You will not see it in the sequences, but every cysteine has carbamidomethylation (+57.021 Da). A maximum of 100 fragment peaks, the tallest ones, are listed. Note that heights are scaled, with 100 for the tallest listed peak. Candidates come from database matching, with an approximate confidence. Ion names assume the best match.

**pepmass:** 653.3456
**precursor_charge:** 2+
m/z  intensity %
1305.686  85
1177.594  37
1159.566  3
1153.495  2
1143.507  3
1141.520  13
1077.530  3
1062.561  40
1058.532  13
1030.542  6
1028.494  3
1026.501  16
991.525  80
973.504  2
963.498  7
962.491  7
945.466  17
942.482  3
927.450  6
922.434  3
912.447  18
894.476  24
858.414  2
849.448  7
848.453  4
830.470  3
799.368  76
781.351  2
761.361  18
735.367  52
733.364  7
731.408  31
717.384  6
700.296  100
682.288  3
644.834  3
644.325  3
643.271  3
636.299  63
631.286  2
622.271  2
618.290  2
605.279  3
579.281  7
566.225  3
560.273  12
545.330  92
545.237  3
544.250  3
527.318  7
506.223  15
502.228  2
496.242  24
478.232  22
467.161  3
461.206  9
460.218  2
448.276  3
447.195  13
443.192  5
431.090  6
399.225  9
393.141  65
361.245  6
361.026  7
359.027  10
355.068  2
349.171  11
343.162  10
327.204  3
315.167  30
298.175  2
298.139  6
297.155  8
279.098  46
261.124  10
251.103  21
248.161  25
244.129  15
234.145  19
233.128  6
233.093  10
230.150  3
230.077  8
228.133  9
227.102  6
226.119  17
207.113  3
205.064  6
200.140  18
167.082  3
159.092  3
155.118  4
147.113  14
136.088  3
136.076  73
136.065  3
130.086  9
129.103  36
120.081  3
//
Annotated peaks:
y1+ 147.113
y2+ 248.161
y3+ 361.245
y4+ 448.276
y5+ 545.330
y6+ 731.408
y7+ 894.476
y8+ 991.525
y9+ 1062.561
y10+ 1177.594
b2+ 244.129
b3+ 315.167
b6+ 761.361
b7+ 858.414
b9+ 1058.532
y1-H2O+ 129.103
y1-NH3+ 130.086
y2-H2O+ 230.150
y5-H2O+ 527.318
b2-H2O+ 226.119
b2-NH3+ 227.102
b3-H2O+ 297.155
b3-NH3+ 298.139
a6+ 733.364
a9+ 1030.542
prec-NH3++ 644.834
prec+ 1305.686
internal PSL 298.175
internal PSLT 399.225
internal PYWPS 631.286
Imm-Y 136.076
Imm-W 159.092
Peptide call: KDAPYWPSLTK
Confidence in the match: firm
Molecular formula: C62H92N14O17
Monoisotopic mass: 1304.6765 Da
Explained intensity: 46%
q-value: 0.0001
Source protein: Uncharacterized protein CG16817-like (LOC113496536, A0A7E5VTC4)
Position in protein: 86-96
Taxon: Trichoplusia ni
Observed mass: 1304.677 Da

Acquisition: Species listed for the study: Spodoptera frugiperda and Trichoplusia ni. Peptides were generated by digestion with trypsin. Charge deconvolution was applied to those fragments whose charge was readable.